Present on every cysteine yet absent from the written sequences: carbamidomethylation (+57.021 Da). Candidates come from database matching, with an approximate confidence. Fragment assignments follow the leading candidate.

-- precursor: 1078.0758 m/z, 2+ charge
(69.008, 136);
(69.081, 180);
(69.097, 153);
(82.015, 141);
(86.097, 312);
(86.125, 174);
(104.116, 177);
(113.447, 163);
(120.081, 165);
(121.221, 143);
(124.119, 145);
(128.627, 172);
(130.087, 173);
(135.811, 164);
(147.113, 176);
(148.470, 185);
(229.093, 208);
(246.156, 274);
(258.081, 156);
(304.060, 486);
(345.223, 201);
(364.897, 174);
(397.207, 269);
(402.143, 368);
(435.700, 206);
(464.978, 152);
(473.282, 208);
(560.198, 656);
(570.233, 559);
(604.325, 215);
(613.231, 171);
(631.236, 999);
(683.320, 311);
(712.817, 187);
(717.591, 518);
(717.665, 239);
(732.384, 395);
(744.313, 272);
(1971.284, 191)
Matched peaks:
246.16: y2
345.22: y3
473.28: y4
604.33: y5
732.38: y7
402.14: b3
570.23: b5
683.32: b6
86.10: immonium L/I
Putative peptide: [+42.0106]-MNNPAISNLILSLGAMQVAR - probable
Modifications: acetylation on the N-terminus; Mass error: +3.8 ppm; Explained intensity: 28%; Backbone bonds with an ion: 8 of 19

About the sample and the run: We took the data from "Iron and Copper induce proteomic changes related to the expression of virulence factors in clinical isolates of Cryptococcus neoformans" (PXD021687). Taxon: Cryptococcus neoformans VNI. Conditions of this sample: strain: clinical isolate 2807 (VNI); material: cytoplasmic protein extract of yeast cells; medium: minimal medium. Digestion enzyme: trypsin. The experiment used Q Exactive HF as its mass spectrometer.